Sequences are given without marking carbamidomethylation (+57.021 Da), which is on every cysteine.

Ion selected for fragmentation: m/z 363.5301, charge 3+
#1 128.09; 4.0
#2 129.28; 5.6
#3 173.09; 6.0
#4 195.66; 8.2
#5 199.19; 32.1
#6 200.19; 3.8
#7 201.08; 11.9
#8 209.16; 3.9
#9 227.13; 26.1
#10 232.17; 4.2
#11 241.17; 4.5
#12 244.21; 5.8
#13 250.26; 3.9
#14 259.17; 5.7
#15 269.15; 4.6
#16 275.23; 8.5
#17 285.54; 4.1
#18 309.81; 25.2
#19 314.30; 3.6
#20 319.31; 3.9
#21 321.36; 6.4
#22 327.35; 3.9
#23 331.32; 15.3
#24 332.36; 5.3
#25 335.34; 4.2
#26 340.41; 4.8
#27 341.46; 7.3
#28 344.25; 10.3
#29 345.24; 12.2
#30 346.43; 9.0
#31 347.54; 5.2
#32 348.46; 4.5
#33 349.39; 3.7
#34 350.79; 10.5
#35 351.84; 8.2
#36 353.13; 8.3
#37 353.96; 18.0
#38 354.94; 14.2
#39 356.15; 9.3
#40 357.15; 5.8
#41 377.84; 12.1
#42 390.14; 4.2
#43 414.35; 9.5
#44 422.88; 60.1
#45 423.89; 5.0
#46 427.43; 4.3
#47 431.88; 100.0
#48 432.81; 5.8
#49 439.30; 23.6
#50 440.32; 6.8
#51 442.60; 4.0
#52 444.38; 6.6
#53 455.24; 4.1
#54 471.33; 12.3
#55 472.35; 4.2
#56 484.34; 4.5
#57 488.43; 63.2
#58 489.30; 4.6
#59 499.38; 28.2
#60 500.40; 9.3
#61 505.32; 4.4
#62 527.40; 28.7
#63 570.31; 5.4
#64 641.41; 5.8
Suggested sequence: LLEDLDDKK (99%)
PTMs: none; Formula: C47H81N11O18; Calculated mass: 1087.5761 Da; Error: -7.0 ppm; Intensity explained: 46%; Backbone bonds with an ion: 6 of 8; Residues whose order the peaks leave open: E3-D4
Fragment matches:
- y3^2, 195.66
- a2, 199.19
- b2-H2O, 209.16
- b2, 227.13
- y2, 275.23
- y5^2, 309.81
- y3, 390.14
- y7-H2O^2, 422.88
- y7^2, 431.88
- b4, 471.33
- b4+i, 472.35
- y8^2, 488.43
- y4, 505.32

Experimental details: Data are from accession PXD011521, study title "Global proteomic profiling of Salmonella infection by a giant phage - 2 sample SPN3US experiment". The peptides come from proteins digested with trypsin. Analysis was carried out on LTQ Orbitrap Velos. Expect fragment mass errors of up to 0.5 m/z.